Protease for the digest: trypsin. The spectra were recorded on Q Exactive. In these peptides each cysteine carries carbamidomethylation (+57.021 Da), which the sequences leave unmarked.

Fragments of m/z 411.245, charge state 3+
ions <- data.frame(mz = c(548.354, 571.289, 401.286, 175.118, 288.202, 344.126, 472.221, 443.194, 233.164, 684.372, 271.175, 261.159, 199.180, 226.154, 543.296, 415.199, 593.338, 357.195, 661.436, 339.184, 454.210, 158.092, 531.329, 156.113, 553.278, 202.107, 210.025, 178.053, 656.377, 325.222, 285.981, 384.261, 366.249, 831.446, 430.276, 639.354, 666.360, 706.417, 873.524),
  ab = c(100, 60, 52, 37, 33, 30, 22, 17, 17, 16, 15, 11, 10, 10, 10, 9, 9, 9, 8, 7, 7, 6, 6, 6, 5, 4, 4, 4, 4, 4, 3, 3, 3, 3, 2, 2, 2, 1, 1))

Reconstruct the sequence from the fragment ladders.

The 3+ precursor ion, m/z 411.245, has neutral mass 1230.713 Da.

y series, C-terminal residue first, counted from water plus a proton (19.018):
y1 175.118: +156.100 = R
y2 288.202: +113.084 = L/I
y3 401.286: +113.084 = L/I
y4 548.354: +147.068 = F
y5 661.436: +113.082 = L/I
Last y ion to whole peptide (MH+): 570.28 = a gap of unknown composition

With a proton (1.007) as the starting point, the b ladder from the N-terminus reads:
b2 226.154: +225.147 = a gap that fits K + P (order open)
b3 357.195: +131.041 = M
b4 472.221: +115.026 = D
b5 571.289: +99.068 = V
b6 684.372: +113.083 = L/I
b7 831.446: +147.074 = F
From the end of the b ladder to the whole peptide (MH+, less water): 382.26 = a gap of unknown composition

Partial sequence: [gap 225.147]MDVLFLLR. Any L could be I.

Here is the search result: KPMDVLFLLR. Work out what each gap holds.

The gap of 225.147 is KP, calculated 225.148.
Whole peptide: calculated 1230.716 Da, measured 1230.713.

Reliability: firm, 99%
Labelled peaks: 158.09 y1-NH3+, 175.12 y1+, 226.15 b2+, 233.16 int LF-CO, 261.16 int LF, 271.18 y2-NH3+, 288.20 y2+, 339.18 b3-H2O+, 344.13 int PMD, 357.20 b3+, 384.26 y3-NH3+, 401.29 y3+, 443.19 int PMDV, 454.21 b4-H2O+, 472.22 b4+, 531.33 y4-NH3+, 543.30 a5+, 548.35 y4+, 553.28 b5-H2O+, 571.29 b5+, 656.38 a6+, 661.44 y5+, 666.36 b6-H2O+, 684.37 b6+, 831.45 b7+